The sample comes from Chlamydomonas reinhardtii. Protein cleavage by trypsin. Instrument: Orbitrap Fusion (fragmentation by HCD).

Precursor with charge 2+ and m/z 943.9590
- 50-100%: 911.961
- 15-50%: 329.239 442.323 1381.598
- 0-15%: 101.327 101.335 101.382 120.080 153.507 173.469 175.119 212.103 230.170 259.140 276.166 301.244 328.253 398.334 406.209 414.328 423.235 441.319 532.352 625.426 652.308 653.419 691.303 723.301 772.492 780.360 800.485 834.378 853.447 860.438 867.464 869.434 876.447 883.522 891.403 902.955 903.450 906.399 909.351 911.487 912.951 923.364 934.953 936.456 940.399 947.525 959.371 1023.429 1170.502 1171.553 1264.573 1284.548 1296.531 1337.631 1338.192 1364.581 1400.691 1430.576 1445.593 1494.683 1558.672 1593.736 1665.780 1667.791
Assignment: (tmt)-VIPNFM(ox)C(cam)QGGDFTR (very strong, 99%)
Modified residues: a TMT 6/10/11-plex tag on the N-terminus, oxidation on M6 and carbamidomethylation on C7
Precursor mass error: +0.9 ppm
Share of listed intensity explained: 82%
Bonds covered: 10 of 13
Residues whose order the peaks leave open: P3-N4, G9-D11
Fragment matches:
- precursor-CH4SO++, 911.961
- y12-CH4SO, 1381.598
- b1, 329.239
- b2, 442.323
- cleaved tag, 230.170
- a1, 301.244
- y3, 423.235
- y12, 1445.593
- y13-CH4SO, 1494.683
- a5, 772.492
- a2, 414.328
- y9-CH4SO, 1023.429
- y1, 175.119
- y8, 940.399
- b11-CH4SO, 1400.691
- b4, 653.419
- y8-NH3, 923.364
- b5, 800.485
- y6, 652.308
- y10-CH4SO, 1170.502
- y11-CH4SO, 1284.548
- y7, 780.360
- y12++, 723.301
- y12-CH4SO++, 691.303
- precursor-H2O++, 934.953
- y2-NH3, 259.140
- y13, 1558.672
- a4, 625.426
- imm(F), 120.080
- b6-CH4SO, 883.522
- b6, 947.525
- y2, 276.166
- b12-H2O, 1593.736
- y3-NH3, 406.209